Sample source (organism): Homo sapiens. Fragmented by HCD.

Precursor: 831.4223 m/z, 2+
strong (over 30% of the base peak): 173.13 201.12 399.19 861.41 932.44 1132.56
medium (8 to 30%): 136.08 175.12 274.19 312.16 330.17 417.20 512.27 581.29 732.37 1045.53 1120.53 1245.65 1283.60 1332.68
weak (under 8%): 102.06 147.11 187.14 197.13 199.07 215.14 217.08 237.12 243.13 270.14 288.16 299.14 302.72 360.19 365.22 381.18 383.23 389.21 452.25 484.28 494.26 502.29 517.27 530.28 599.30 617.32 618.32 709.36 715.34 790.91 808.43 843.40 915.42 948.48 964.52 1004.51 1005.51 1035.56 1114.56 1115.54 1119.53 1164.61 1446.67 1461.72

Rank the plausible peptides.
SLESISLAENTQDVR
Probability: 99%

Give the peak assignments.
102.06 E immonium, 173.13 a2, 175.12 y1, 199.07 internal-ES-18, 201.12 b2, 215.14 internal-LE-28, 217.08 internal-ES, 243.13 internal-LE, 270.14 internal-SIS-18, 274.19 y2, 288.16 internal-SIS, 312.16 b3-18, 330.17 b3, 389.21 y3, 399.19 b4-18, 417.20 b4, 502.29 a5, 512.27 b5-18, 517.27 y4, 530.28 b5, 599.30 b6-18, 617.32 b6, 618.32 y5, 715.34 y6-17, 732.37 y6, 843.40 y7-18, 861.41 y7, 915.42 y8-17, 932.44 y8, 1045.53 y9, 1114.56 y10-18, 1115.54 y10-17, 1132.56 y10, 1245.65 y11, 1332.68 y12, 1461.72 y13

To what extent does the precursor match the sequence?
Since the calculated m/z is 831.4207, the error works out to +2.0 ppm.

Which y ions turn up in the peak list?
y1, y2, y3, y4, y5, y6, y7, y8, y9, y10, y11, y12 and y13.

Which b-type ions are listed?
b2, b3, b4, b5 and b6.